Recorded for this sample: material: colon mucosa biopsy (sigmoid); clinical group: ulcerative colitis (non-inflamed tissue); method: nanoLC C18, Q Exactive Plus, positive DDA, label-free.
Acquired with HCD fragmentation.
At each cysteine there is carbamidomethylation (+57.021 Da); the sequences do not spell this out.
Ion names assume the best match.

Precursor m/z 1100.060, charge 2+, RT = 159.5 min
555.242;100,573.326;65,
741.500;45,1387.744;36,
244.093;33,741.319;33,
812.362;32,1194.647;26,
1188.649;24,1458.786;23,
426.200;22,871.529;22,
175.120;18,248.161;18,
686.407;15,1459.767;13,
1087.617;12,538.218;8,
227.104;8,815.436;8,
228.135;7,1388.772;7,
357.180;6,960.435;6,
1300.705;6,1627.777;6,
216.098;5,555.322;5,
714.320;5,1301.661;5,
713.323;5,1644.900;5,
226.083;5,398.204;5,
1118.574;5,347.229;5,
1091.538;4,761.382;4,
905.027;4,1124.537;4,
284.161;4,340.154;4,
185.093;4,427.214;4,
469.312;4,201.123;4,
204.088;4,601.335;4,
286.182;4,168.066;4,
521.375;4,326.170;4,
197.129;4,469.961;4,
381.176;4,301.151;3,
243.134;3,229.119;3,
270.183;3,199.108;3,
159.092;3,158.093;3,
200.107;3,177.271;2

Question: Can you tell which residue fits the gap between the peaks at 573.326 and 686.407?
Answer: For a gap of 113.081, the match is leucine or isoleucine (L/I), with residue mass 113.084.

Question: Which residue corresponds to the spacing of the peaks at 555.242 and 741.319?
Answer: A residue mass of 186.079, that of tryptophan (W), matches the observed gap of 186.077.

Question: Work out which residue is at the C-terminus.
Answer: Lysine, i.e. K.

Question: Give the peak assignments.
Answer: 248.161 (y2); 347.229 (y3); 573.326 (y5); 686.407 (y6); 871.529 (y8); 1188.649 (y11); 1387.744 (y13); 1458.786 (y14); 426.200 (b4); 555.242 (b5); 741.319 (b6); 812.362 (b7); 538.218 (b5-NH3); 284.161 (a3); 398.204 (a4); 713.323 (a6); 1091.538 (p-NH3^2); 199.108 (internal PE-CO); 201.123 (internal SI); 216.098 (internal NE-CO); 226.083 (internal NE-H2O); 227.104 (internal PE); 228.135 (internal IN); 229.119 (internal EV); 244.093 (internal NE); 301.151 (internal AQT); 326.170 (internal PEV); 357.180 (internal INE); 159.092 (imm. W)

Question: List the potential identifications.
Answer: [Gln->pyro-Glu]-QSINEWAAQTTDGKLPEVTK (prob. 0.99)